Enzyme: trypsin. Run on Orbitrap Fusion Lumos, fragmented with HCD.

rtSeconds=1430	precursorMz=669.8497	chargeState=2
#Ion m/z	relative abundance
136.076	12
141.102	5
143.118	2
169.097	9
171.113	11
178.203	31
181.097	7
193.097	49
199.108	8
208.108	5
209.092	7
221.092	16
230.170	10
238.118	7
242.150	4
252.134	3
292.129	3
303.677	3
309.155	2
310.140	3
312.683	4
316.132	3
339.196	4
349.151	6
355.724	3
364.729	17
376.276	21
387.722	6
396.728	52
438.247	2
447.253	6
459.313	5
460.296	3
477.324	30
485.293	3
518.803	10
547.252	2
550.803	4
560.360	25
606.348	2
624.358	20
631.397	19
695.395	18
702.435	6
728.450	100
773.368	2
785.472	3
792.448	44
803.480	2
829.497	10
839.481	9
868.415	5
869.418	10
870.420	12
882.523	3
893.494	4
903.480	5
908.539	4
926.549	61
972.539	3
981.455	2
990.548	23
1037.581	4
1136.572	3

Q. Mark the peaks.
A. 376.276 y1 +K(tmt), 477.324 y2 +T, 624.358 y3 +M(ox), 695.395 y4 +A, 792.448 y5 +P, 396.728 y5++, 893.494 y6 +T, 447.253 y6++, 990.548 y7 +P, 221.092 b2 +GY, 349.151 b3 +Q, 547.252 b5 +PT, 459.313 y2-H2O, 460.296 y2-NH3, 560.360 y3-CH4SO, 606.348 y3-H2O, 631.397 y4-CH4SO, 728.450 y5-CH4SO, 364.729 y5-CH4SO++, 387.722 y5-H2O++, 829.497 y6-CH4SO, 438.247 y6-H2O++, 926.549 y7-CH4SO, 972.539 y7-H2O, 550.803 y8-H2O++, 193.097 a2, 141.102 PA-CO internal, 169.097 PA internal, 171.113 PT-CO internal, 181.097 PT-H2O internal, 199.108 PT internal, 292.129 YQ internal, 316.132 PAM(ox) internal, 136.076 Y immonium, 230.170 intact tag

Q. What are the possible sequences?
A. GYQPTPAM(ox)TK(tmt)
Match confidence: near certain
Runners-up: none

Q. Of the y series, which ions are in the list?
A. y1, y2, y3, y4, y5, y6 and y7.

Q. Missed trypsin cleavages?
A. None.